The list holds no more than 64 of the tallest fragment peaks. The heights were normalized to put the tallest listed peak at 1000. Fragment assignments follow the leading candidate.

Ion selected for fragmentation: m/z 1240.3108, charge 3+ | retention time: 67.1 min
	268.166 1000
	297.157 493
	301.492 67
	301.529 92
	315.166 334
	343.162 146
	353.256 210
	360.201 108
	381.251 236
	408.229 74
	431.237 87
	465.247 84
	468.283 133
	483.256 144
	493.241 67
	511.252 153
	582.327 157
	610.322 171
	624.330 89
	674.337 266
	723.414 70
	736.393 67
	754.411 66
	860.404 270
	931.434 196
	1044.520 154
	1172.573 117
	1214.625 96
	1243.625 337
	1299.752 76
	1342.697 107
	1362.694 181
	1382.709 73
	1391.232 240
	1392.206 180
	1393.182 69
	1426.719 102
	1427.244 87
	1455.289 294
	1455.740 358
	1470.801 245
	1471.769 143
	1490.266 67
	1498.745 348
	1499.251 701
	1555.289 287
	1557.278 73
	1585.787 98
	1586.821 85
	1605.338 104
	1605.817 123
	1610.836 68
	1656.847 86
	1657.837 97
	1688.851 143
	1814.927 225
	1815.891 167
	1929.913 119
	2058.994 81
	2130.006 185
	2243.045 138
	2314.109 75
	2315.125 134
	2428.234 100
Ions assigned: 360.201 -> y3; 431.237 -> y4; 674.337 -> y6; 860.404 -> y8; 931.434 -> y9; 1044.520 -> y10; 1172.573 -> y11; 1243.625 -> y12; 1342.697 -> y13; 1470.801 -> y14; 1585.787 -> y15; 1656.847 -> y16; 1814.927 -> y18; 1929.913 -> y19; 2058.994 -> y20; 2130.006 -> y21; 2314.109 -> y23; 1362.694 -> y27^2; 1391.232 -> y28^2; 1426.719 -> y29^2; 1498.745 -> y31^2; 1555.289 -> y32^2; 1688.851 -> y35^2; 343.162 -> b4; 511.252 -> b6; 610.322 -> b7; 723.414 -> b8; 1382.709 -> y28-NH3^2; 1490.266 -> y31-NH3^2; 1815.891 -> y38-NH3^2; 493.241 -> b6-H2O; 315.166 -> a4; 483.256 -> a6; 582.327 -> a7; 268.166 -> int(VPA); 381.251 -> int(PAVI); 468.283 -> int(PAVIS); 1499.251 -> y31^2 iso1; 1657.837 -> y16 iso1; 2315.125 -> y23 iso1
Matches: {"ADGVPAVISGAGPTVLALAEDSAADKVAQLAGEGWAANR": 0.99}
Molecular formula: C161H260N46O55
Error: +3.9 ppm
Share of listed intensity explained: 71%
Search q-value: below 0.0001
Order not shown by the fragments: A1-V4, P5-A6, S9-G10, P13-L16, A17-L18, S22-A23, G32-E33, G34-W35, A37-R39

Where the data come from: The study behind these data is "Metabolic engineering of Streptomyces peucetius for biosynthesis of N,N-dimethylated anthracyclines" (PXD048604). Derived from Streptomyces peucetius subsp. caesius. The proteins had been digested by trypsin. Spectra were recorded on Q Exactive HF using HCD fragmentation.